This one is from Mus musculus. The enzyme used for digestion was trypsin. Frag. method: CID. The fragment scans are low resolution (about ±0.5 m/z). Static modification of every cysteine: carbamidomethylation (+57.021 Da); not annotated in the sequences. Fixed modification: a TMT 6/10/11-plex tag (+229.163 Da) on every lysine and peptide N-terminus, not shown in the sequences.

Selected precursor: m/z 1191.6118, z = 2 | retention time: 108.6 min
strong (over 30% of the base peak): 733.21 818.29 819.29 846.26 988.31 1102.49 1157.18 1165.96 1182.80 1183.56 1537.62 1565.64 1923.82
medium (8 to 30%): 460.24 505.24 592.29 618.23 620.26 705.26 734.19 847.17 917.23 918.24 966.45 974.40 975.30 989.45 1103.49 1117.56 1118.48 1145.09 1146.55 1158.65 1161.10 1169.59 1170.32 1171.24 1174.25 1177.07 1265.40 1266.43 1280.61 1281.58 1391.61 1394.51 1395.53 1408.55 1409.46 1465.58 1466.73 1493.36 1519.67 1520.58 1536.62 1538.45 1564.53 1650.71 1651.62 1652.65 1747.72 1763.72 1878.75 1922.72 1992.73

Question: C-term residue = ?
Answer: Arginine, written R.

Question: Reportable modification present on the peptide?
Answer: No, there is none to report.

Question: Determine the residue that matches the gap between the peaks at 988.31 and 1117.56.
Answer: The gap comes to 129.25. The residue that fits is glutamate (E), residue mass 129.04.

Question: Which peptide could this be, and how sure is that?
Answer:
1) TECLIQQYEAVSLLNSER, probability 0.99

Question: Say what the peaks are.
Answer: y4 505.24; y5 618.23; y7 818.29; y8 917.23; y9 988.31; y10 1117.56; y11 1280.61; y12 1408.55; y13 1536.62; y16 1922.72; b2 460.24; b3 620.26; b4 733.21; b5 846.26; b6 974.40; b7 1102.49; b8 1265.40; b9 1394.51; b10 1465.58; b11 1564.53; y12-NH3 1391.61; y13-NH3 1519.67; b13-NH3 1747.72; a3 592.29; a4 705.26; precursor-H2O 2+ 1182.80; precursor-NH3 2+ 1183.56; b4 isotope 734.19; y7 isotope 819.29; b5 isotope 847.17; b6 isotope 975.30; y9 isotope 989.45; b7 isotope 1103.49; y10 isotope 1118.48; b8 isotope 1266.43; b9 isotope 1395.53; b10 isotope 1466.73

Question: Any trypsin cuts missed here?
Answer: Missed sites: 0.

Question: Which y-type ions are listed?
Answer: y4, y5, y7, y8, y9, y10, y11, y12, y13 and y16.

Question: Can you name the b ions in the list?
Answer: b2, b3, b4, b5, b6, b7, b8, b9, b10 and b11.